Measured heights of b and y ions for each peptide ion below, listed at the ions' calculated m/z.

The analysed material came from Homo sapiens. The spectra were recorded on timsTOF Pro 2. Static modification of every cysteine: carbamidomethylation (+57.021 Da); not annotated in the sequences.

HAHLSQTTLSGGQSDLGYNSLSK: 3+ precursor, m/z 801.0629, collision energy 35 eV
538.778/0.598 b10^2
548.304/0.673 y5
663.320/1.000 y13^2
775.385/0.578 b7
876.432/0.472 b8
881.473/0.457 y8
1084.522/0.970 b21^2
1268.612/0.236 y12

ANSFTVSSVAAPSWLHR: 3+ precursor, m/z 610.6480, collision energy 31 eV
273.119/0.459 b3
398.217/0.838 y6^2
425.262/0.847 y3
518.788/0.421 y9^2
605.820/1.000 y11^2
611.341/0.251 y4
655.354/0.868 y12^2
698.373/0.558 y5
794.368/0.404 b8
795.426/0.894 y6
822.928/0.817 y15^2
866.463/0.306 y7
879.950/0.677 y16^2
893.436/0.485 b9
937.500/0.664 y8
964.473/0.196 b10
1210.633/0.298 y11
1309.701/0.353 y12

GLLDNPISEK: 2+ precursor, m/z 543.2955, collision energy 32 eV
363.187/0.357 y3
399.224/0.086 b4
513.267/0.289 b5
573.324/0.774 y5
610.320/0.179 b6
687.367/1.000 y6
802.394/0.704 y7
915.478/0.417 y8
939.478/0.373 b9

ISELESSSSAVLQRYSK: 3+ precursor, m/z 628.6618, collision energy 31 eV
201.123/0.091 b2
330.166/1.000 b3
443.250/0.560 b4
526.298/0.815 y9^2
553.309/0.667 y4
721.368/0.490 y13^2
777.910/0.708 y14^2
825.920/0.531 b15^2
842.431/0.856 y15^2

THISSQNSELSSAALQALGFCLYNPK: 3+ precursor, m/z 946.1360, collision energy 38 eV
239.114/0.830 b2
244.166/0.545 y2
352.198/0.515 b3
358.208/0.630 y3
439.230/0.520 b4
521.272/0.665 y4
556.284/0.740 y9^2
591.802/0.710 y10^2
592.781/0.735 b11^2
634.356/0.455 y5
707.334/0.895 b14^2
747.892/0.690 y13^2
763.876/0.780 b15^2
794.387/0.590 y6
827.905/0.735 b16^2
855.396/0.660 b8
863.424/0.695 b17^2
919.966/0.715 b18^2
926.985/0.345 y17^2
941.455/0.935 y7
948.477/0.545 b19^2
984.438/0.520 b9
998.476/0.305 y8
1097.522/1.000 b10
1111.560/0.745 y9
1158.568/0.550 b22^2
1182.598/0.250 y10
1184.554/0.480 b11
1297.121/0.845 b24^2
1342.623/0.400 b13

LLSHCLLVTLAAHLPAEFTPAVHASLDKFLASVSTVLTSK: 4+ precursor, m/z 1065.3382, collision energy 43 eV
451.266/0.705 b4
611.297/0.466 b5
611.355/0.715 b11^2
715.403/1.000 b13^2
724.381/0.756 b6
735.425/0.668 y7
771.945/0.637 b14^2
837.465/0.290 b7
921.525/0.508 y9
992.562/0.378 y10
994.045/0.746 b18^2
1136.631/0.534 y22^2
1252.715/0.471 y12
1358.731/0.720 y26^2

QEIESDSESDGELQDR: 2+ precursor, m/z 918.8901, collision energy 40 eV
258.108/1.000 b2
371.193/0.067 b3
418.204/0.787 y3
500.235/0.622 b4
531.289/0.530 y4
660.331/0.537 y5
702.294/0.451 b6
717.353/0.866 y6
789.326/0.604 b7
832.380/0.616 y7
919.412/0.287 y8
1048.454/0.817 y9
1337.545/0.354 y12
1579.672/0.622 y14

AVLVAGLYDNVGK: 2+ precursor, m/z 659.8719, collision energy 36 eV
284.197/0.446 b3
303.203/0.060 y3
383.265/0.335 b4
417.246/0.217 y4
454.302/0.116 b5
511.324/0.085 b6
532.273/0.220 y5
624.408/0.069 b7
695.336/0.609 y6
787.471/0.041 b8
808.420/0.121 y7
865.441/0.686 y8
902.498/0.014 b9
936.479/1.000 y9
1016.541/0.048 b10
1035.547/0.280 y10
1115.609/0.052 b11
1148.631/0.083 y11

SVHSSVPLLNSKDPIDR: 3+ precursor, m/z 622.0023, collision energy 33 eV
250.645/0.097 y4^2
290.146/0.102 y2
324.167/0.317 b3
347.680/0.341 b7^2
372.206/0.121 y6^2
403.230/0.127 y3
404.222/0.080 b8^2
411.199/0.286 b4
415.722/0.127 y7^2
460.764/0.076 b9^2
472.743/0.323 y8^2
498.231/0.157 b5
500.283/1.000 y4
517.785/0.073 b10^2
529.285/0.124 y9^2
561.301/0.112 b11^2
585.828/0.039 y10^2
597.299/0.441 b6
615.310/0.503 y5
625.349/0.083 b12^2
634.354/0.479 y11^2
682.862/0.149 b13^2
683.888/0.098 y12^2
694.352/0.095 b7
727.404/0.096 y13^2
731.388/0.062 b14^2
743.405/0.263 y6
770.920/0.688 y14^2
787.930/0.040 b15^2
807.436/0.418 b8
830.437/0.342 y7
839.450/0.218 y15^2
845.444/0.079 b16^2
920.520/0.067 b9
944.480/0.214 y8
1034.563/0.062 b10
1057.564/0.103 y9
1121.595/0.083 b11
1170.648/0.029 y10
1267.700/0.088 y11

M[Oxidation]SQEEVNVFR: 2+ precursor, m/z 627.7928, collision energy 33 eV
322.187/0.425 y2
363.133/0.295 b3
421.256/0.585 y3
492.176/0.598 b4
535.299/0.926 y4
621.218/0.394 b5
634.367/0.344 y5
720.287/0.186 b6
763.410/1.000 y6
834.330/0.165 b7
892.452/0.295 y7
933.398/0.300 b8
1020.511/0.311 y8
1107.543/0.366 y9

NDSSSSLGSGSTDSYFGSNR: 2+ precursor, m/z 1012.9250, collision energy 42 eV
578.205/1.000 b6
580.284/0.938 y5
830.379/0.723 y7
1133.486/0.431 y10
1334.561/0.400 y13
1621.709/0.754 y16

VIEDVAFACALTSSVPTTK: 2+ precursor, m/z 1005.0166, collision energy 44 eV
446.261/1.000 y4
457.229/0.165 b4
545.329/0.236 y5
556.298/0.232 b5
627.335/0.367 b6
632.361/0.219 y6
719.393/0.167 y7
774.403/0.332 b7
820.441/0.152 y8
845.440/0.159 b8
933.525/0.140 y9
1004.562/0.192 y10
1005.471/0.344 b9
1076.508/0.073 b10
1164.593/0.180 y11
1189.592/0.301 b11
1235.630/0.203 y12
1382.698/0.121 y13
1453.736/0.050 y14

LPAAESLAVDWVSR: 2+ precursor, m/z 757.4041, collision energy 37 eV
353.218/0.647 b4
662.326/0.549 y5
761.394/0.837 y6
832.431/1.000 y7
945.515/0.435 y8
1303.664/0.451 y12

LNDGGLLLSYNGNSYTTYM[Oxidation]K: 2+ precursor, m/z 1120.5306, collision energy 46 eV
558.259/1.000 y4
659.307/0.708 y5
683.372/0.745 b7
796.456/0.752 b8
1023.445/0.883 y8
1046.552/0.073 b10